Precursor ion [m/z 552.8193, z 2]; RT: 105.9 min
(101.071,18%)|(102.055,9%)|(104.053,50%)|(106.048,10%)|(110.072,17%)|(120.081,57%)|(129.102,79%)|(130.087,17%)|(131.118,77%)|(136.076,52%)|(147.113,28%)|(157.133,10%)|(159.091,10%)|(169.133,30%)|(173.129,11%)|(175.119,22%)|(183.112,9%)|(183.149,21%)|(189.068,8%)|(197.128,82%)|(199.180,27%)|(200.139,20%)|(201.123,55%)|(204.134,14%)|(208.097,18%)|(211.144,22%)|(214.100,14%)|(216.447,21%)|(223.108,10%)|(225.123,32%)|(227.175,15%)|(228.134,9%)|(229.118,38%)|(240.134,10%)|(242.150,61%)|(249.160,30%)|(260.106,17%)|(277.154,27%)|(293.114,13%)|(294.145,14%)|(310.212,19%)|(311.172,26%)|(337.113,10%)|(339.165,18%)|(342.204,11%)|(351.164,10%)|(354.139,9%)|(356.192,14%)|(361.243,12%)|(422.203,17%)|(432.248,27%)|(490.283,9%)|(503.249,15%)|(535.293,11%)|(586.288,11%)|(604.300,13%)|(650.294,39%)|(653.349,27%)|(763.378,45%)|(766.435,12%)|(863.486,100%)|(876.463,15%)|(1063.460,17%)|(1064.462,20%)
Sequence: LQPLYETLK - 99%
Modified residues: none; Elemental formula: C52H85N11O15; Monoisotopic mass: 1103.6227 Da; Bond coverage: 6 of 8; Species: Homo sapiens; Measured neutral mass: 1103.624 Da; Order not fixed by the main ion series: L1-Q2, T7-L8
Peak annotations:
101.071  imm Q
102.055  imm E
129.102  y1-H2O
130.087  y1-NH3
136.076  imm Y
147.113  y1
225.123  b2-NH3
242.150  b2
361.243  y3
432.248  y7 2+
490.283  y4
503.249  int. PLYE
604.300  int. PLYET
653.349  y5
766.435  y6
863.486  y7

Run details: The biological source of the sample is Homo sapiens. Sample conditions: material: brain tissue; clinical group: idiopathic Parkinson's disease. Enzyme: trypsin. Run on Q Exactive HF, fragmented with HCD.